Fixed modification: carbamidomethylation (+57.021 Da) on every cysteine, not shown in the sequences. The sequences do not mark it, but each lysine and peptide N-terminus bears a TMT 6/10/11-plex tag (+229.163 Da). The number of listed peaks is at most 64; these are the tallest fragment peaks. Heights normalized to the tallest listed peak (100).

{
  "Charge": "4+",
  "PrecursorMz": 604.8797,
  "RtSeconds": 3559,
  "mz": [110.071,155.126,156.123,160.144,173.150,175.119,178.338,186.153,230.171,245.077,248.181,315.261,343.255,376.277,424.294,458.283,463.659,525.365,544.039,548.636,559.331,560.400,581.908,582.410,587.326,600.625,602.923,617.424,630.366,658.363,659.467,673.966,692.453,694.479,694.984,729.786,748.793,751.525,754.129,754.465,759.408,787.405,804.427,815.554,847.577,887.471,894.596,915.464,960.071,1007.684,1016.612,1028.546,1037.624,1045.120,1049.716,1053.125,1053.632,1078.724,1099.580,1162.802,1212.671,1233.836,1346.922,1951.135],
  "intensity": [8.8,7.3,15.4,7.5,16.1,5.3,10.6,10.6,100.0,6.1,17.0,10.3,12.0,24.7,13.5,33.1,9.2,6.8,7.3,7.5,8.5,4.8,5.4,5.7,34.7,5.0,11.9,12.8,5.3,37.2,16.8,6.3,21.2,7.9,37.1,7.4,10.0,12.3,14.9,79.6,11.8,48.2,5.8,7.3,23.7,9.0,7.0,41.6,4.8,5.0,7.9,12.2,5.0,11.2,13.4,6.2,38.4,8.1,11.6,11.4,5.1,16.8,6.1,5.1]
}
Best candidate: LDEAEQLALKGGKK
Certainty: tentative
Not ruled out: LDEAEQIALKGGKK, tentative
The sequence fits with Ile and with Leu.
Observed mass: 2415.490 Da
Ion assignments, assuming the first: whole tag 230.171 | int DE 245.077 | a1 315.261 | b1 343.255 | y1 376.277 | y4++ 424.294 | b2 458.283 | y7+++ 463.659 | y9+++ 544.039 | a3 559.331 | b3 587.326 | prec-NH3++++ 600.625 | y5++ 602.923 | a4 630.366 | b4 658.363 | y6++ 659.467 | y7++ 694.984 | y8++ 751.525 | a5 759.408 | b5 787.405 | y9++ 815.554 | y4 847.577 | a6 887.471 | b6 915.464 | b7 1028.546 | y13++ 1037.624 | b8 1099.580 | b9 1212.671

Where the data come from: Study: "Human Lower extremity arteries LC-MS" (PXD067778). Derived from Homo sapiens. Sample conditions: material: lower extremity artery. Proteins were cut into peptides with trypsin. The spectra come from TripleTOF 5600, and fragmentation was by HCD.